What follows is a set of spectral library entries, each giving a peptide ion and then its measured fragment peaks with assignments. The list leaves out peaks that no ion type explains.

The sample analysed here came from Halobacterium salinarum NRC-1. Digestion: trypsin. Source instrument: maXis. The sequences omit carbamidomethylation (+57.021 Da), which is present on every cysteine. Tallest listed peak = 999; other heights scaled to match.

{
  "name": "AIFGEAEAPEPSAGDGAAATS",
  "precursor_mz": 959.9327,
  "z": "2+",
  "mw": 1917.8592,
  "mz_array": [207.0950, 405.1760, 485.1940, 518.2590, 589.2920, 690.3410, 718.3360, 789.3800, 886.3920, 904.4060, 1015.4640, 1112.4930, 1130.4871, 1199.5610, 1270.6010, 1641.7240, 1712.7679, 1813.8130],
  "intensity_array": [112, 315, 242, 97, 182, 139, 699, 999, 160, 814, 551, 132, 143, 113, 92, 366, 435, 137],
  "label": ["y2", "int. FGEA", "int. PSAGDG", "b5", "b6", "a7", "b7", "b8", "y11-H2O", "y11", "b10", "y13-H2O", "y13", "b12", "b13", "b18", "b19", "b20"]
}
Chance of being right: 99%